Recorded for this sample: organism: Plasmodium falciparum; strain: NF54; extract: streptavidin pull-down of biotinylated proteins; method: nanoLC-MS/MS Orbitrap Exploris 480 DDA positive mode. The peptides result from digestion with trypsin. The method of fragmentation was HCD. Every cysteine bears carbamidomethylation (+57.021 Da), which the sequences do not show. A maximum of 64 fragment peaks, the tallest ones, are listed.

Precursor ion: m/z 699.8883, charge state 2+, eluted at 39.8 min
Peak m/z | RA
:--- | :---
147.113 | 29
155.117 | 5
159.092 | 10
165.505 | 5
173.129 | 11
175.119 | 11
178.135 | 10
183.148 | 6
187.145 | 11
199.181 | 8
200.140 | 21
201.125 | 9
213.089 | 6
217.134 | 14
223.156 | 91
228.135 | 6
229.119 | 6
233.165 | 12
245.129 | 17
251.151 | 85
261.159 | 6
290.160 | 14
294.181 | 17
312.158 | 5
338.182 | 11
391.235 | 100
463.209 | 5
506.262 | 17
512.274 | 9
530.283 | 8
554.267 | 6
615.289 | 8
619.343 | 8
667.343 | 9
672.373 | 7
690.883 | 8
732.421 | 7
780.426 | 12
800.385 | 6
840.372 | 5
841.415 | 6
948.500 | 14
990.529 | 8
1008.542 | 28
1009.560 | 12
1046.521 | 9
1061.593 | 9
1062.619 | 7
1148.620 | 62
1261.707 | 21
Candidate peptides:
- HLSLSELIDPFK, 99%
Error: +4.7 ppm | Matched intensity: 72% | Backbone bonds with an ion: 10 of 11 | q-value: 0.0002 | Observed mass: 1397.762 Da
Labelled peaks: y(1) at 147.113, LS-28 internal at 173.129, LS internal at 201.125, DP internal at 213.089, PF-28 internal at 217.134, a(2) at 223.156, ID internal at 229.119, PF internal at 245.129, b(2) at 251.151, y(2) at 294.181, b(3) at 338.182, y(3) at 391.235, y(4) at 506.262, y(5) at 619.343, b(6) at 667.343, prec-18^2 at 690.883, b(7) at 780.426, y(8) at 948.500, b(9)-18 at 990.529, b(9) at 1008.542, y(9) at 1061.593, y(10) at 1148.620, y(11) at 1261.707